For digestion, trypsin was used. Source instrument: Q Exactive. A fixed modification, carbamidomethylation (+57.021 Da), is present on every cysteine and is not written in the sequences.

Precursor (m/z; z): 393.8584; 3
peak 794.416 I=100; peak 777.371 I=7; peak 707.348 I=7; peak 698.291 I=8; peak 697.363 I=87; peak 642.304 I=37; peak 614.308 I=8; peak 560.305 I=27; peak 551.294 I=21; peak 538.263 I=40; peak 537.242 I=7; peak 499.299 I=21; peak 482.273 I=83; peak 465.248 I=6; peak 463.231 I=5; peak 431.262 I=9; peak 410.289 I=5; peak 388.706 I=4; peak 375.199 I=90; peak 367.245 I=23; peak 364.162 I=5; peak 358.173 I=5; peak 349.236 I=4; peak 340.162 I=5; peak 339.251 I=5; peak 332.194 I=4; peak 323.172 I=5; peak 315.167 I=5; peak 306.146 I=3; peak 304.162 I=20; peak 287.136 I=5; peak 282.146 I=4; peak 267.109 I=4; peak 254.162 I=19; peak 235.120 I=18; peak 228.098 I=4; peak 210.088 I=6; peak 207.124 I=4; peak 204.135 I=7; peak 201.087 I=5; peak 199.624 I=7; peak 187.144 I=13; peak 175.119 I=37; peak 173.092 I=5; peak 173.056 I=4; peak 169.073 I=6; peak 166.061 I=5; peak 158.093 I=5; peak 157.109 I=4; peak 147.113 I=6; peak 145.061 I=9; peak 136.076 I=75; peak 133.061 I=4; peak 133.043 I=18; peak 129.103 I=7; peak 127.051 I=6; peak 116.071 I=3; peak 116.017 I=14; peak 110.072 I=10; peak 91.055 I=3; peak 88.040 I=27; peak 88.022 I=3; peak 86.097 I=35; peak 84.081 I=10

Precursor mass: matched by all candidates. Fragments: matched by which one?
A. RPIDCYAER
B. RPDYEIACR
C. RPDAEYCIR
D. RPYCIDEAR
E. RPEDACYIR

Answer A: RPIDCYAER. b and y ions with a match: 9 for A, 2 for B, 2 for C, 3 for D and 2 for E.

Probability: 0.99
Assignments:
imm. L/I 86.10
imm. D 88.04
imm. C(cam) 133.04
imm. Y 136.08
y1-H2O 157.11
y1-NH3 158.09
int AE-CO 173.09
y1 175.12
int AE 201.09
b2 254.16
y2-NH3 287.14
y2 304.16
a3 339.25
b3-H2O 349.24
y3-NH3 358.17
b3 367.25
y3 375.20
b4-NH3 465.25
b4 482.27
y4 538.26
a5 614.31
b5 642.30
y5 698.29
Probable co-eluting peptide: DGTIPHEVQGK (3+), giving y1 147.11, b2 173.06, y2 204.14, y3 332.19, y4 431.26, y5 560.31, y6 697.36, y7 794.42